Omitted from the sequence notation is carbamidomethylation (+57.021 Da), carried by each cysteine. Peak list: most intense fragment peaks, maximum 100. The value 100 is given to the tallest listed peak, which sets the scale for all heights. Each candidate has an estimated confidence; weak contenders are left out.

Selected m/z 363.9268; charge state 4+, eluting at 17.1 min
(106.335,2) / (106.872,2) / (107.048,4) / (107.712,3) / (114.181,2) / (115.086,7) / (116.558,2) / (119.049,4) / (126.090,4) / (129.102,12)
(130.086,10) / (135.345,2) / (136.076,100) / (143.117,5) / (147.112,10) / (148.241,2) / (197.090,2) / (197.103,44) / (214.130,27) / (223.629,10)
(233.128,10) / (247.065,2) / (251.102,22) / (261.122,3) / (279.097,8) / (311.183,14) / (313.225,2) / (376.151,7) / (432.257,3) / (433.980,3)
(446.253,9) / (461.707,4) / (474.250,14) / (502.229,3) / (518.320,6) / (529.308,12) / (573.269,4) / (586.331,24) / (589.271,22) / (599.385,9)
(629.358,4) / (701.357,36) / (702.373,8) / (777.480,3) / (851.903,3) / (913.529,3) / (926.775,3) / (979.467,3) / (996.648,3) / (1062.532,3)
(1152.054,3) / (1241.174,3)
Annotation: y1 +K 147.112; y3 +RE 432.257; y4 +P 529.308; y5 +G 586.331; y6 +N[+0.9840] 701.357; b2 +GR 214.130; b3 +P 311.183; b4 +Y 474.250; b5 +D 589.271; y1-H2O 129.102; y1-NH3 130.086; b2-NH3 197.103; a4 446.253; internal PY-CO 233.128; internal YD-CO 251.102; internal PY 261.122; internal YD 279.097; internal PYD 376.151; immonium Y 136.076
Matches: {"GRPYDYN[+0.9840]GPREK": 0.99}
Modifications: deamidation on N7; Molecular formula: C63H93N19O21; Source protein: Protein disulfide-isomerase A4 (PDIA4, P13667); Position in protein: 261-272; Species: Homo sapiens; Residues whose order the peaks leave open: G1-R2, R10-E11

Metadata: The sample derives from Homo sapiens. The enzyme used for digestion was trypsin. MS/MS fragmentation: HCD.